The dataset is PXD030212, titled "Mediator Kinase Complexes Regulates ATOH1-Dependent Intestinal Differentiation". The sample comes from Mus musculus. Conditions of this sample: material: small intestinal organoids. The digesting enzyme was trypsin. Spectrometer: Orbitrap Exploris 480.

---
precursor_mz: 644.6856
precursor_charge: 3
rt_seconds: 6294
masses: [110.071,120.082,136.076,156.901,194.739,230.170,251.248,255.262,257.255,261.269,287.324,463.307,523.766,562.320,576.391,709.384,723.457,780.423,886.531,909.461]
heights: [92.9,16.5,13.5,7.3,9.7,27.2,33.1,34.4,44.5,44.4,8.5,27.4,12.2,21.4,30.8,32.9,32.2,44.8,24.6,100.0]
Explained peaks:
mz,ion
463.307,y2
576.391,y3
723.457,y4
886.531,y5
562.320,b3
709.384,b4
780.423,b5
909.461,b6
523.766,b7 2+
110.071,immonium H
120.082,immonium F
136.076,immonium Y
230.170,cleaved tag
Suggested sequence: (tmt)-NFAFAEHYFLSK(tmt)
Confidence in the match: high
Calculated mass: 1931.0347 Da | Precursor mass error: +0.1 ppm | Cleavages seen: 8 of 11 | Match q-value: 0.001 | Protein match: unspecific monooxygenase (Cyp2c65, Q148B1) | Protein positions: 236-247 | Stretches of unproven order: N1-A3, S11-K12